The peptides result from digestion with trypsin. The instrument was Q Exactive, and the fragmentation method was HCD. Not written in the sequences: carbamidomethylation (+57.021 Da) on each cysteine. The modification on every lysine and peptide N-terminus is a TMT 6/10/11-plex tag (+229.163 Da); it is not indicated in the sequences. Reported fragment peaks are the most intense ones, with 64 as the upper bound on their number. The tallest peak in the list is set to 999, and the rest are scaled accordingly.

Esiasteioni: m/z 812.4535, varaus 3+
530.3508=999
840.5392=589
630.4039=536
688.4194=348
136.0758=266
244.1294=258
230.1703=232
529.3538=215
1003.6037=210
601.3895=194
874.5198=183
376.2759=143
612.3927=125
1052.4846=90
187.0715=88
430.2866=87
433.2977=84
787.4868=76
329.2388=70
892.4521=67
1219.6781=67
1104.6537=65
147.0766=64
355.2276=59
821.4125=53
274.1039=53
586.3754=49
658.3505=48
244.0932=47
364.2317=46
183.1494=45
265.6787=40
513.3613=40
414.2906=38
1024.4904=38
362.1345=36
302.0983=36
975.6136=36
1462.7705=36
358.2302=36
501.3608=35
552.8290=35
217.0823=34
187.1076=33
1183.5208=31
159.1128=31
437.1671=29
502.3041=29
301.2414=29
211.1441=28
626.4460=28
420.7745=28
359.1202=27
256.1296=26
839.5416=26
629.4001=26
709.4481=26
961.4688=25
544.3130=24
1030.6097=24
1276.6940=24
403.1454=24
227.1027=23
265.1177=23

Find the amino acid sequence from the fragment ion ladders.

Precursor m/z 812.4535, charge 3+, neutral mass 2434.339 Da.

Beginning at water plus a proton (19.018), read the y ions from the C-terminus:
y1 376.2759: +357.2581 = K(+229.16)
y2 433.2977: +57.0218 = G
y3 530.3508: +97.0531 = P
y4 601.3895: +71.0387 = A
y5 688.4194: +87.0299 = S
y6 787.4868: +99.0674 = V
y7 874.5198: +87.0330 = S
y? 1030.6097: +156.0899 = maybe R, or G + V; order not shown
Delta (MH+ - last y): 1404.74 = a gap, left open

Take a proton (1.007) as the start and read the b series from the N-terminus:
b1 329.2388: +328.2315 = V with the terminal +229.16
b2 430.2866: +101.0478 = T
b3 529.3538: +99.0672 = V
b4 630.4039: +101.0501 = T
b6 840.5392: +210.1353 = maybe L/I + P; order not shown
b7 1003.6037: +163.0645 = Y
b8 1104.6537: +101.0500 = T
b9 1219.6781: +115.0244 = D
b10 1276.6940: +57.0159 = G
b? 1462.7705: +186.0765 = maybe W, or A + D, or E + G; order not shown

Across the two ladders, b 1276.6940 to the complement of y 1030.6097: 129.05 = E
Across the two ladders, b 1462.7705 to the complement of y 1030.6097: 57.03 = G
Across the two ladders, b 1462.7705 to the complement of y 874.5198: 99.06 = V

Reading, N- to C-terminus: VTVT[gap 210.1353]YTDGEGVSVSAPGK (unresolved stretches are given as masses).

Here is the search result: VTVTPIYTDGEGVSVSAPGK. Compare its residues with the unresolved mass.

PI accounts for the 210.1353 gap (calc. 210.137).
The peptide's calculated mass is 2434.336 Da.

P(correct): 99%
Ion assignments: 136.08 is immonium Y, 159.11 is int(VS-CO), 183.15 is int(PI-CO), 187.07 is int(GE), 187.11 is int(VS), 211.14 is int(PI), 217.08 is int(TD), 230.17 is intact tag, 244.09 is int(GEG), 244.13 is int(GVS), 256.13 is int(SAP), 265.12 is int(YT), 265.68 is y3 2+, 274.10 is int(TDG), 301.24 is a1, 302.10 is int(DGE), 329.24 is b1, 359.12 is int(DGEG), 376.28 is y1, 403.15 is int(TDGE), 430.29 is b2, 433.30 is y2, 437.17 is int(YTDG), 501.36 is a3, 529.35 is b3, 530.35 is y3, 601.39 is y4, 612.39 is b4-H2O, 630.40 is b4, 688.42 is y5, 709.45 is b5-H2O, 787.49 is y6, 840.54 is b6, 874.52 is y7, 975.61 is a7, 1003.60 is b7, 1030.61 is y9, 1104.65 is b8, 1219.68 is b9, 1276.69 is b10, 1462.77 is b12